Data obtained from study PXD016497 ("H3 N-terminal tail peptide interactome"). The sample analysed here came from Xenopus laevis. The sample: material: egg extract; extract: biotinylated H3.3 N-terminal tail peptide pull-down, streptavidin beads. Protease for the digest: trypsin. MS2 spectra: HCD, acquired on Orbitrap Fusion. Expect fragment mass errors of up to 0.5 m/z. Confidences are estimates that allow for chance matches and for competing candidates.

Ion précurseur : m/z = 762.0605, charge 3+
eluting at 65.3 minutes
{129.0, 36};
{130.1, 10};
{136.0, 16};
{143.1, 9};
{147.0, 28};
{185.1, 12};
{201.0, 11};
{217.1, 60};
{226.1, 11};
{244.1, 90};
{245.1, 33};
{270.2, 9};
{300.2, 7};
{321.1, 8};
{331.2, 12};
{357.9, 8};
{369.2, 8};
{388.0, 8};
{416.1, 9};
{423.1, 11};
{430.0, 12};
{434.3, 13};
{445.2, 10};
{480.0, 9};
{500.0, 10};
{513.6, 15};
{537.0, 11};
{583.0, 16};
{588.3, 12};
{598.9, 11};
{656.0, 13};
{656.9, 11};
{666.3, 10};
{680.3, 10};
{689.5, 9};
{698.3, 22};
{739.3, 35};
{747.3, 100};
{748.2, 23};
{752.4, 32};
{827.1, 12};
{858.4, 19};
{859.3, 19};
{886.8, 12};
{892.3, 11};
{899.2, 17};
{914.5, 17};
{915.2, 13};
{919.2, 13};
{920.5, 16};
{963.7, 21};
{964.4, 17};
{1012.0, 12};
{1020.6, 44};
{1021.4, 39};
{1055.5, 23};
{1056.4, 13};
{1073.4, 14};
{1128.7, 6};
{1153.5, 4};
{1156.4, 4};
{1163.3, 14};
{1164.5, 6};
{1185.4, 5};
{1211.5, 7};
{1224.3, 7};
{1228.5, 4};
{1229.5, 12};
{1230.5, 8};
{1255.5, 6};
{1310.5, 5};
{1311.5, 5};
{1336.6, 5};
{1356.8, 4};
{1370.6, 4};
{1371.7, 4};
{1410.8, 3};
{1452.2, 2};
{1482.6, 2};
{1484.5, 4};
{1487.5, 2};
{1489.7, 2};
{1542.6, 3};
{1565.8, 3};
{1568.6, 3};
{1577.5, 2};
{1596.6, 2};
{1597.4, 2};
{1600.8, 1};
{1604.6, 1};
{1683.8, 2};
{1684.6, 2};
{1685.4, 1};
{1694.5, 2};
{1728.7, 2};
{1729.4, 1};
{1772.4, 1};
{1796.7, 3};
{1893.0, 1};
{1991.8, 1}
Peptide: MIISPERLDPFADGGKTPDPK
Certainty: 99%
Modified residues: none | Formula: C101H162N26O32S | Calculated monoisotopic mass: 2283.1569 Da | Error: +1.2 ppm | Bond coverage: 9 of 20 | Measured neutral mass: 2283.160 Da
Explained peaks: y1-H2O (129.0) | y1 (147.0) | a2 (217.1) | y2-H2O (226.1) | y2 (244.1) | b4 (445.2) | y9 (914.5) | b17²⁺ (915.2) | y17²⁺ (920.5) | y18²⁺ (964.4) | y19²⁺ (1020.6) | b9 (1055.5) | b9 isotope (1056.4) | y12-H2O (1211.5) | y12 (1229.5) | y12 isotope (1230.5) | b12 (1370.6) | b12 isotope (1371.7) | b14 (1542.6)